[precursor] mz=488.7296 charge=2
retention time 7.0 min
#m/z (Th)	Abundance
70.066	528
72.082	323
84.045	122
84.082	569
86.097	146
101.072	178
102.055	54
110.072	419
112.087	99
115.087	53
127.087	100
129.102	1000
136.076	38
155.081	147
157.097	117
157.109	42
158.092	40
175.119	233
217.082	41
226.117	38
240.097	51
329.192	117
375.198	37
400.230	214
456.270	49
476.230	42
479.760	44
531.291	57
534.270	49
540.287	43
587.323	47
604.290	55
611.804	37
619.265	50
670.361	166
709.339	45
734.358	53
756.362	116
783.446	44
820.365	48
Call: GVSEQM[+15.9949]PGR [firm, 99%]
Modifications: oxidation on M6 | Molecular formula: C38H65N13O15S | Mass error: +0.3 ppm | Bonds covered: 5 of 8 | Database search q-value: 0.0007 | Species: Myxococcus xanthus | Measured neutral mass: 975.445 Da | Order not shown by the fragments: G1-V2, S3-E4, P7-G8
Assignments: 175.119: y1, 329.192: y3, 476.230: y4, 604.290: y5, 820.365: y7, 157.097: b2, 157.109: y1-H2O, 158.092: y1-NH3, 540.287: y5-CH4SO, 756.362: y7-CH4SO, 226.117: b3-H2O, 129.102: a2, 127.087: internal PG-CO, 155.081: internal PG, 217.082: internal SE, 70.066: immonium P, 72.082: immonium V, 84.045: immonium E-H2O, 101.072: immonium Q, 102.055: immonium E, 112.087: immonium R-NH3

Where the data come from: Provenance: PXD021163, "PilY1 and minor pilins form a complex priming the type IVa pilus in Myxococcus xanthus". Taxon: Myxococcus xanthus DK 1622. Sample conditions: strain: DK1622 derivative. The peptides come from proteins digested with trypsin. The measurements were made on Q Exactive.